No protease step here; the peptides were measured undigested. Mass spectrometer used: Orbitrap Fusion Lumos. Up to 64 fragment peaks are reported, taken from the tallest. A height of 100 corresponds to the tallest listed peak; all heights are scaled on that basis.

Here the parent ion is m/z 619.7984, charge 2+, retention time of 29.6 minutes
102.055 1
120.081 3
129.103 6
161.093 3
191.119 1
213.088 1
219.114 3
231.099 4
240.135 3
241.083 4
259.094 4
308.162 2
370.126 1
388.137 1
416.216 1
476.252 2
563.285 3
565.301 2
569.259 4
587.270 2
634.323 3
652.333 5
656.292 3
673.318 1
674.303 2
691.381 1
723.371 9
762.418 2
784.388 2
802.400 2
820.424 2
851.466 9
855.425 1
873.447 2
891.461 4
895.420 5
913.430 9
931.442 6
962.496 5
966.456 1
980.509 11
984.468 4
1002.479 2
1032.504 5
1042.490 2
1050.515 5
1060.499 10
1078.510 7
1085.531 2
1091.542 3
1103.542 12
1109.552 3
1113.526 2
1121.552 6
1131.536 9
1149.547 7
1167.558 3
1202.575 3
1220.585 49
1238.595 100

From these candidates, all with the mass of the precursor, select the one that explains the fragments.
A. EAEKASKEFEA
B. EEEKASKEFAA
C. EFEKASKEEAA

(B)

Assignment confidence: 99%
Marked peaks: y(2) = 161.093 | y(3) = 308.162 | y(5) = 565.301 | y(6) = 652.333 | y(7) = 723.371 | y(8) = 851.466 | y(9) = 980.509 | y(10) = 1109.552 | b(2) = 259.094 | b(3) = 388.137 | b(5) = 587.270 | b(6) = 674.303 | b(7) = 802.400 | b(8) = 931.442 | b(9) = 1078.510 | b(10) = 1149.547 | y(6)-H2O = 634.323 | y(9)-H2O = 962.496 | y(10)-H2O = 1091.542 | b(2)-H2O = 241.083 | b(3)-H2O = 370.126 | b(5)-H2O = 569.259 | b(6)-H2O = 656.292 | b(7)-H2O = 784.388 | b(8)-H2O = 913.430 | b(9)-H2O = 1060.499 | b(10)-H2O = 1131.536 | a(1) = 102.055 | a(2) = 231.099 | a(9) = 1050.515 | a(10) = 1121.552 | precursor = 1238.595 | internal-EKAS = 416.216 | internal-KEFA = 476.252 | imm. F = 120.081